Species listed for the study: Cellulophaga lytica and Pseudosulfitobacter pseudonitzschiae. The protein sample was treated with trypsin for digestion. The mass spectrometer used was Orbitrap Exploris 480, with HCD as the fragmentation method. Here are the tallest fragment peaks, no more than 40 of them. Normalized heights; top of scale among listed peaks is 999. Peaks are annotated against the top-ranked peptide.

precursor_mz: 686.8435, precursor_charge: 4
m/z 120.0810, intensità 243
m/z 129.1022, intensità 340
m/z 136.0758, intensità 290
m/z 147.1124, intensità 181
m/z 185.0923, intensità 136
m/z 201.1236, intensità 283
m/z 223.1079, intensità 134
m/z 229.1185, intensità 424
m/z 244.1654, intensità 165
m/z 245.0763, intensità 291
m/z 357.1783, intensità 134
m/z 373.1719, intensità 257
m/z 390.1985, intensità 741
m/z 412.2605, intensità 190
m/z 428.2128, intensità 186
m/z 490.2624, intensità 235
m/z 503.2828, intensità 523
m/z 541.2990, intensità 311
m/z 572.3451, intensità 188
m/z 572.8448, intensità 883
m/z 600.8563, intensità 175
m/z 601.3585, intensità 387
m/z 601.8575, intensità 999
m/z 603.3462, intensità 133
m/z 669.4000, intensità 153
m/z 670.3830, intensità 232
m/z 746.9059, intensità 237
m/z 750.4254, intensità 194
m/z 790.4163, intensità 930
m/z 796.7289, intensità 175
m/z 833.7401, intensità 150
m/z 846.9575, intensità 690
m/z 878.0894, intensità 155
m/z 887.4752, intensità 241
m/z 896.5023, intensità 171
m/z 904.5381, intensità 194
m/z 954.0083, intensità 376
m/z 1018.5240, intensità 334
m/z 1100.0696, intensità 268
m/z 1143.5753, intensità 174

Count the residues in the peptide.
It contains 25 residues.

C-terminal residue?
Lysine [K].

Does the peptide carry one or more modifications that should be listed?
Nope.

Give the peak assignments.
y1 +K	147.1124
y6	490.2624
y7 +I	603.3462
y9 +HF	887.4752
y14 2+	746.9059
y15 2+ +S	790.4163
y16 2+ +L	846.9575
y17 2+ +V	896.5023
y18 2+ +D	954.0083
y19 2+ +E	1018.5240
y20 2+ +Y	1100.0696
y21 2+ +S	1143.5753
b2 +ID	229.1185
y1-H2O	129.1022
a2	201.1236
internal-DE	245.0763
imm(F)	120.0810
imm(Y)	136.0758

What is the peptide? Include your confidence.
IDETSYEDVLSTYNKVHFIGSGAAK (confident)

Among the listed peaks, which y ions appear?
y1, y6, y7, y9, y14, y15, y16, y17, y18, y19, y20 and y21.